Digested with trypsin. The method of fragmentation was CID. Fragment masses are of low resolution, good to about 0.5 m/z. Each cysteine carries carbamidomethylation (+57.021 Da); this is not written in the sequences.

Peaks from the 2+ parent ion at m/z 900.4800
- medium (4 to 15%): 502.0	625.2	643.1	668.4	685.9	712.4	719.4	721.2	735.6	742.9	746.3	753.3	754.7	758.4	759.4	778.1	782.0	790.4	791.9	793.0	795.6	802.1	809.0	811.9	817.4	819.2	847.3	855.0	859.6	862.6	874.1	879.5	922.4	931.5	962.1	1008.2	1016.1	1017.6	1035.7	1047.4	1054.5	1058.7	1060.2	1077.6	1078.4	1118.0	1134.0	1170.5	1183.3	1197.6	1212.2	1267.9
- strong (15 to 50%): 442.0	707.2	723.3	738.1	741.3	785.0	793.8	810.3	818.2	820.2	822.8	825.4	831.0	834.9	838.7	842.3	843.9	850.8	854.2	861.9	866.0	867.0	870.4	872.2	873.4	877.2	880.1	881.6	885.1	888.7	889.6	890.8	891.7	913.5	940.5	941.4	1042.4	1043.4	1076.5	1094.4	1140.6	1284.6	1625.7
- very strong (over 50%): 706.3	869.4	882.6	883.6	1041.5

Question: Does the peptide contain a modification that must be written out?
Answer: No.

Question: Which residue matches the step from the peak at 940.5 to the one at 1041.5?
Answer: The gap comes to 101.0. The residue that fits is threonine (T), residue mass 101.0.

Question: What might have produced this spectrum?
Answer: TLTSLSGVTAYGFDLVR
Conf.: 99%
Alternative assignments: none found

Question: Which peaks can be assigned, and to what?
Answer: 706.3 y6, 707.2 y6 13C, 741.3 b8-H2O, 742.9 y14++, 759.4 b8, 869.4 y7, 870.4 y7 13C, 891.7 prec-H2O++, 913.5 b10-H2O, 922.4 y8-H2O, 931.5 b10, 940.5 y8, 941.4 y8 13C, 1041.5 y9, 1042.4 y9 13C, 1076.5 b11-H2O, 1077.6 b11-H2O 13C, 1140.6 y10, 1197.6 y11, 1284.6 y12

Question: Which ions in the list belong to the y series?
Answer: y6, y7, y8, y9, y10, y11, y12 and y14.

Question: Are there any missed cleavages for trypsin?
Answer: The peptide contains none.

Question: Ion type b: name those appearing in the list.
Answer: b8 and b10.